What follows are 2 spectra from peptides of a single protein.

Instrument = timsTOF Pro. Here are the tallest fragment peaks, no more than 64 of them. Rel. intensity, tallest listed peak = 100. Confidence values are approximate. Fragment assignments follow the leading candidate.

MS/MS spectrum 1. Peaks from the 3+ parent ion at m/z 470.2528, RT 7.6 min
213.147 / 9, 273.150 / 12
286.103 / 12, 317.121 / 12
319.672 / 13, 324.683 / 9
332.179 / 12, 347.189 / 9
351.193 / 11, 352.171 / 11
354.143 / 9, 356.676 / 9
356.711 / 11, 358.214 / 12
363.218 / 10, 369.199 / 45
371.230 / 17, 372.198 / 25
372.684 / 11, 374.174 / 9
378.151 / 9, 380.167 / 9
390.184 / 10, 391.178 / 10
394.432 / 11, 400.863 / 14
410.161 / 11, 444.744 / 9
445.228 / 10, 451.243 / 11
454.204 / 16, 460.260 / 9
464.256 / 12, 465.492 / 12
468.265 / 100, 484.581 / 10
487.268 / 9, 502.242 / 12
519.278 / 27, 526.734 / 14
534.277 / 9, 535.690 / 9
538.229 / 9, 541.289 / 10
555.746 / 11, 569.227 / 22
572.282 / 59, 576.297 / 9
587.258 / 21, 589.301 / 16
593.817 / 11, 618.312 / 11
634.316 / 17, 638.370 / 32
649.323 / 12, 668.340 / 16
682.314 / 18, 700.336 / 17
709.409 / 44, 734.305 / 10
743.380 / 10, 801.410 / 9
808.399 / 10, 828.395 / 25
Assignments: 369.199 y3 | 468.265 y4 | 638.370 y6 | 709.409 y7 | 572.282 b5 | 700.336 b6 | 828.395 b8 | 352.171 y3-NH3 | 451.243 y4-NH3 | 372.198 internal TRN
Top hit: ATRNEQAGIVGHR (99%)

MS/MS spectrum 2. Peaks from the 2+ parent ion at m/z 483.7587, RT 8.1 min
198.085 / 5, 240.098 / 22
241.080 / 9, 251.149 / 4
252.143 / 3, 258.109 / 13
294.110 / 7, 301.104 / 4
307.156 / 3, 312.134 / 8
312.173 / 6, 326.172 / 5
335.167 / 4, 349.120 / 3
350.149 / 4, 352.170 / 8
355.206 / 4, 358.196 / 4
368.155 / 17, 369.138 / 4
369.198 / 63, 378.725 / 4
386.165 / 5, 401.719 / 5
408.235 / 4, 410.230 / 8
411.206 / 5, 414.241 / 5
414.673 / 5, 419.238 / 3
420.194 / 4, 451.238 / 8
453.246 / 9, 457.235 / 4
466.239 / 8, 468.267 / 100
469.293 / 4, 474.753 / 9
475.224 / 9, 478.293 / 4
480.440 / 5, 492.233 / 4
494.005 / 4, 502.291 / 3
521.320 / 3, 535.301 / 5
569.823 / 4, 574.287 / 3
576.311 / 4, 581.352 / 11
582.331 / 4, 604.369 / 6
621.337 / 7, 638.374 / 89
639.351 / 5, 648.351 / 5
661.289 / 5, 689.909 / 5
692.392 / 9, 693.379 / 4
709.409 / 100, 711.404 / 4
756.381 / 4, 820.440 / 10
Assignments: 312.173 y2 | 369.198 y3 | 468.267 y4 | 581.352 y5 | 638.374 y6 | 709.409 y7 | 355.206 y7++ | 419.238 y8++ | 258.109 b2 | 386.165 b4 | 352.170 y3-NH3 | 451.238 y4-NH3 | 692.392 y7-NH3 | 820.440 y8-NH3 | 240.098 b2-H2O | 241.080 b2-NH3 | 368.155 b4-H2O | 369.138 b4-NH3 | 474.753 prec-H2O++
Top hit: EQAGIVGHR (99%)

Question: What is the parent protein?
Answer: Late embryogenesis abundant protein D-34-like (LOC101515330, A0A1S2XYX3, Cicer arietinum).

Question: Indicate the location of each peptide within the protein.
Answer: ATRNEQAGIVGHR (65-77), EQAGIVGHR (69-77).

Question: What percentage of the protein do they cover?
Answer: The sequence coverage is 13 of 260 residues, equal to 5%.